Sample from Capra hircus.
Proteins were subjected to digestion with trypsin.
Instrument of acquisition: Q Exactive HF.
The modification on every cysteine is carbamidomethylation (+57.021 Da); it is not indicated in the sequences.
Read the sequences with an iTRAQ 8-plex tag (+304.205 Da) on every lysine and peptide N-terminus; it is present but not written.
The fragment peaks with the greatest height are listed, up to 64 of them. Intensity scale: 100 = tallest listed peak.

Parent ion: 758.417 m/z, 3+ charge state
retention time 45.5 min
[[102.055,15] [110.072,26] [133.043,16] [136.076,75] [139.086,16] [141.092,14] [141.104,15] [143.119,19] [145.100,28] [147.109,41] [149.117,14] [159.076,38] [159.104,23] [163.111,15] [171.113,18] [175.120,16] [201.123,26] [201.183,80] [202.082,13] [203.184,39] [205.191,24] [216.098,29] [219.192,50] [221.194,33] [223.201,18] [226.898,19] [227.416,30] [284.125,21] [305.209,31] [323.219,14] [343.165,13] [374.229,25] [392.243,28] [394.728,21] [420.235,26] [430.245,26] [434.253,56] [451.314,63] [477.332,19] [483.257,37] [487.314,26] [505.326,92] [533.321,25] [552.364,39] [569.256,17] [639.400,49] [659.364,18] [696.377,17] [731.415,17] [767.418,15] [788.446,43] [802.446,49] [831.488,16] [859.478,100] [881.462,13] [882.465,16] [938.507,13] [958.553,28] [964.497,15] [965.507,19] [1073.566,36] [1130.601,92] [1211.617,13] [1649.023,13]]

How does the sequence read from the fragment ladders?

The precursor ion (m/z 758.417, charge 3+) has a neutral mass of 2272.229 Da.

Reading from the C-terminal end, the y series starts at water plus a proton (19.018):
y1 451.314: +432.296 = K(+304.21)
y2 552.364: +101.050 = T
y3 639.400: +87.036 = S
y4 802.446: +163.046 = Y
Final y -> MH+: 1470.79 = a stretch that the mass alone does not identify

b ladder (N-terminus first), start = proton (1.007):
b1 392.243: +391.236 = S with the terminal +304.21
b2 505.326: +113.083 = L/I
b4 731.415: +226.089 = a gap that may be E + P (this step gives no order)
b5 788.446: +57.031 = G
b6 859.478: +71.032 = A
b7 958.553: +99.075 = V
b8 1073.566: +115.013 = D
b9 1130.601: +57.035 = G

Given the precursor mass, the b ion at 1130.601 and the y ion at 802.446 break bonds that are 341.20 apart: a stretch that the mass alone does not identify

Sequence with mass gaps: SL<gap 226.089>GAVDG<gap 341.20>YSTK. Leu and Ile weigh the same, so both are written L.

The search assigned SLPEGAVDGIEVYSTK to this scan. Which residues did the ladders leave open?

226.089: PE, 226.095 by calculation
341.20: IEV, 341.195 by calculation
Whole peptide: calculated 2272.241 Da, measured 2272.229.

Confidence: 0.99
Fragment assignments:
mz,ion
451.314,y1
552.364,y2
639.400,y3
802.446,y4
392.243,b1
505.326,b2
731.415,b4
788.446,b5
859.478,b6
958.553,b7
1073.566,b8
1130.601,b9
487.314,b2-H2O
477.332,a2
831.488,a6
284.125,int. PEG
569.256,int. PEGAVD
102.055,Imm-E
136.076,Imm-Y
305.209,whole tag